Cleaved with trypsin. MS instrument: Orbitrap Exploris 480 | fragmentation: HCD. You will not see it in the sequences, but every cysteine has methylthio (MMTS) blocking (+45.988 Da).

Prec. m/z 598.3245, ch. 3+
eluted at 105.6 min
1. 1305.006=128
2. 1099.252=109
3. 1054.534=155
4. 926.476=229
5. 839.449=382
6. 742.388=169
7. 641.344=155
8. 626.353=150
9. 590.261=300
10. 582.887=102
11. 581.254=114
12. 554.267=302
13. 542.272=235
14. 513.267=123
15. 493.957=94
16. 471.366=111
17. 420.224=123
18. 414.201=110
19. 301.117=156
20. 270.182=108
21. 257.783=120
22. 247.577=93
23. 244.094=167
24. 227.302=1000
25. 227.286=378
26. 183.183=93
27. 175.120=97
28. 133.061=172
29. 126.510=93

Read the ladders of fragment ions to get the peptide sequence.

With a charge of 3+, the precursor at m/z 598.3245 amounts to 1791.952 Da as a neutral molecule.

y ions: C-terminus first, starting mass water plus a proton (19.018):
y1 175.120: +156.102 = R
y? 542.272: +367.152 = residues not identified by this step
y? 641.344: +99.072 = V
y? 742.388: +101.044 = T
y? 839.449: +97.061 = P
y? 926.476: +87.027 = S
y? 1054.534: +128.058 = Q
Last y ion to MH+: 738.42 = residues not identified by this step

Starting from a proton (1.007), the b series reads from the N-terminus:
b2 244.094: +243.087 = a mass that would fit D + Q, or E + N, or G + W
b3 301.117: +57.023 = G
b4 414.201: +113.084 = L/I
b5 513.267: +99.066 = V
b6 626.353: +113.086 = L/I

Across the two ladders, b 626.353 to the complement of y 1054.534: 113.08 = L/I

Partial sequence: (243.087 Da)GLVLLQSPTV(367.152 Da)R. Any L could be I.

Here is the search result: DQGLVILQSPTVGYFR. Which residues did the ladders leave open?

243.087 Da is DQ, whose residues add up to 243.086.
367.152 Da is GYF, whose residues add up to 367.153.
Peptide mass: 1791.952 Da (calculated).

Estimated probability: 99%
Peak annotations: 839.449 -> y7+; 542.272 -> y4+; 926.476 -> y8+; 742.388 -> y6+; 244.094 -> b2+; 301.117 -> b3+; 1054.534 -> y9+; 641.344 -> y5+; 626.353 -> b6+; 420.224 -> y7++; 513.267 -> b5+; 414.201 -> b4+; 270.182 -> int. GLV; 175.120 -> y1+